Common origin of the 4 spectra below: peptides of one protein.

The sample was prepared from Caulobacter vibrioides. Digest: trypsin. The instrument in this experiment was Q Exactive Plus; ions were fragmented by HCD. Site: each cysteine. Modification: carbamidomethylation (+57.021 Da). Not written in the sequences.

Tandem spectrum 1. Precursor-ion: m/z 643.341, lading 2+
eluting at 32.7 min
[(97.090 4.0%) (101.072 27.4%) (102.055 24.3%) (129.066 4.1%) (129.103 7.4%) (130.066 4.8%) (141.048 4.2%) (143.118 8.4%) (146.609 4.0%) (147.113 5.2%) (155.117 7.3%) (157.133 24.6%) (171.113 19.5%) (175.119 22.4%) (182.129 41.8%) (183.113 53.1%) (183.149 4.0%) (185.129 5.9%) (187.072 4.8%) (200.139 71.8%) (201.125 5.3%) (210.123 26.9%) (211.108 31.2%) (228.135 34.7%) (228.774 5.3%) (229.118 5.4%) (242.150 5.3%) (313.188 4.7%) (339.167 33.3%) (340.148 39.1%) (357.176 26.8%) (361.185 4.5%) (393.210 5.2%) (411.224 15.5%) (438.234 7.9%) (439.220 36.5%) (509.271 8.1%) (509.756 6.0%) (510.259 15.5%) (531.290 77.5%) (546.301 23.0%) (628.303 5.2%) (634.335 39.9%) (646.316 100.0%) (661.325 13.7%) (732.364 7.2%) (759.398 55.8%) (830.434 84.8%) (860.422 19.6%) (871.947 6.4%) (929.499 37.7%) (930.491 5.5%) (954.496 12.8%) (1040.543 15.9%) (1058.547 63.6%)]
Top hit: QVEVAIN[Deamidated]GIGER, almost certain
Fragment assignments:
y6 646.316
y8 830.434
y5 531.290
a2 200.139
y10 1058.547
y7 759.398
precursor-H2O²⁺ 634.335
b3-NH3 340.148
y9 929.499
b4-NH3 439.220
b2 228.135
b3-H2O 339.167
b2-NH3 211.108
a1 101.072
b2-H2O 210.123
b3 357.176
int AI-CO 157.133
Imm-E 102.055
y1 175.119
int VA 171.113
y10-H2O 1040.543
b5-NH3 510.259
int VA-CO 143.118
b5-H2O 509.271
b4-H2O 438.234
int AI 185.129
int VE 229.118
int VE-CO 201.125
y6-H2O 628.303
int GE 187.072
y3 361.185

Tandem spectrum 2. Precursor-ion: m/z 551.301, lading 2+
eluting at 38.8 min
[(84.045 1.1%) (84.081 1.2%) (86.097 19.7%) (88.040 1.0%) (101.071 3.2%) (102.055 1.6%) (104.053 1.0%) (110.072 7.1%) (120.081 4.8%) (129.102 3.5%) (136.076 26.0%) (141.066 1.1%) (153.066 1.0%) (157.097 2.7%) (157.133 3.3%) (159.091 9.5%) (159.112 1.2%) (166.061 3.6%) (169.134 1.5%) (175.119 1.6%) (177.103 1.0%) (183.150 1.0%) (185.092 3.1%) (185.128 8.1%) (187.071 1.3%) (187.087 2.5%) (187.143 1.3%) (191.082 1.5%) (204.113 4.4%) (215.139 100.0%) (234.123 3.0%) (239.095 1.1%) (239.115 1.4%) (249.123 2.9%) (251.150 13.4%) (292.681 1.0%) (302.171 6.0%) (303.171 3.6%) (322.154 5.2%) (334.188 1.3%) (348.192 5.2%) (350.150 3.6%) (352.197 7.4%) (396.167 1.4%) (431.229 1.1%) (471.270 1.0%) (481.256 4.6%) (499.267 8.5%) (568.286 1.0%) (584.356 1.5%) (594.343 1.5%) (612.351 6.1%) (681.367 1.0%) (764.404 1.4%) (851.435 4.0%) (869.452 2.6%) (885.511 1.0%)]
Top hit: IHTFISTSPV, almost certain
Fragment assignments:
y2 215.139
Imm-L/I 86.097
b2 251.150
b4 499.267
b3 352.197
Imm-H 110.072
b5 612.351
y3 302.171
int FIS 348.192
Imm-F 120.081
b4-H2O 481.256
int SP 185.092
int TF 249.123
int SP-CO 157.097
b8-H2O 869.452
a5 584.356
b5-H2O 594.343
int HT 239.115
b3-H2O 334.188
a4 471.270
b6-H2O 681.367

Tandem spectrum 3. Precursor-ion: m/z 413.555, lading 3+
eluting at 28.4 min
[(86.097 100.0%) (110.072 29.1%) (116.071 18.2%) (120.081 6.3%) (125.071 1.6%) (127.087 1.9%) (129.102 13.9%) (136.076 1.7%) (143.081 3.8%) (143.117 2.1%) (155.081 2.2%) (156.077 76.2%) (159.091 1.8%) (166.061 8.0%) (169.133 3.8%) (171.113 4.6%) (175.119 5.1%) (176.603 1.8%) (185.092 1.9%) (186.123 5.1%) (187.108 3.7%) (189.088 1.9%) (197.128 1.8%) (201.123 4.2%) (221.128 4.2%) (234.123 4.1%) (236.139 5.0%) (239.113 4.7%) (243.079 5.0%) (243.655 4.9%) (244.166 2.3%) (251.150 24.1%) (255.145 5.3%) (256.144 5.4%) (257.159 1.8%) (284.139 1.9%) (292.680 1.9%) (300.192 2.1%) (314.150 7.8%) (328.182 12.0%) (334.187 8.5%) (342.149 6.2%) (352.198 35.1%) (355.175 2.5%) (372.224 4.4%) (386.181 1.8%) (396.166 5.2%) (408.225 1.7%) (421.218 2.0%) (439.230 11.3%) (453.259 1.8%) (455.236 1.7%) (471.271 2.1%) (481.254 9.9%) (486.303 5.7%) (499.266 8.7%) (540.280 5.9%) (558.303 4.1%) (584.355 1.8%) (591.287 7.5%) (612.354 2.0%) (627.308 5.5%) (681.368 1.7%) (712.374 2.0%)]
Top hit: IHTFISTSPVH, almost certain
Fragment assignments:
Imm-L/I 86.097
y1 156.077
b3 352.198
Imm-H 110.072
b2 251.150
y4 439.230
b4-H2O 481.254
b4 499.266
b3-H2O 334.187
Imm-F 120.081
y5 540.280
y6 627.308
y2 255.145
int HT 239.113
int IS 201.123
int PV-CO 169.133
a4 471.271
y4-H2O 421.218
b5 612.354
int ST 189.088
int SP 185.092
int HTF 386.181
int PV 197.128
b3²⁺ 176.603
a5 584.355
b6-H2O 681.368

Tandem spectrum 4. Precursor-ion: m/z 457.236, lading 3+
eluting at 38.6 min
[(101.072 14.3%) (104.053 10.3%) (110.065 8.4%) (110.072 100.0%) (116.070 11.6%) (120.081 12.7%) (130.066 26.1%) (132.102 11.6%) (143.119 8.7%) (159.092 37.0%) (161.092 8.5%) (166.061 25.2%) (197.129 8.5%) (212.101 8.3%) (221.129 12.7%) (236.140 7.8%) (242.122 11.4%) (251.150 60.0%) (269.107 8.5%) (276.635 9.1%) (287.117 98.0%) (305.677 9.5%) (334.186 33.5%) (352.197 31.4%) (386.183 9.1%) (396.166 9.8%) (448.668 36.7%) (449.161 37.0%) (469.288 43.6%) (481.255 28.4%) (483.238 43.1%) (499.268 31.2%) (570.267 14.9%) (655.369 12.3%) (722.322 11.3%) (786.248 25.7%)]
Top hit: IHTFISTSPVHM, almost certain
Fragment assignments:
Imm-H 110.072
y2 287.117
b2 251.150
y4 483.238
b3-H2O 334.186
b3 352.197
b4 499.268
b4-H2O 481.255
y5 570.267
Imm-F 120.081
y4²⁺ 242.122
Imm-M 104.053
y5-H2O²⁺ 276.635
y3 386.183
y2-H2O 269.107
int PV 197.129

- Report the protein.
  2-isopropylmalate synthase (leuA, B8H607).

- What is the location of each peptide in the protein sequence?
  IHTFISTSPV (106-115), IHTFISTSPVH (106-116), IHTFISTSPVHM (106-117), QVEVAINGIGER (234-245).

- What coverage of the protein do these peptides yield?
  24 out of 524 residues (5%).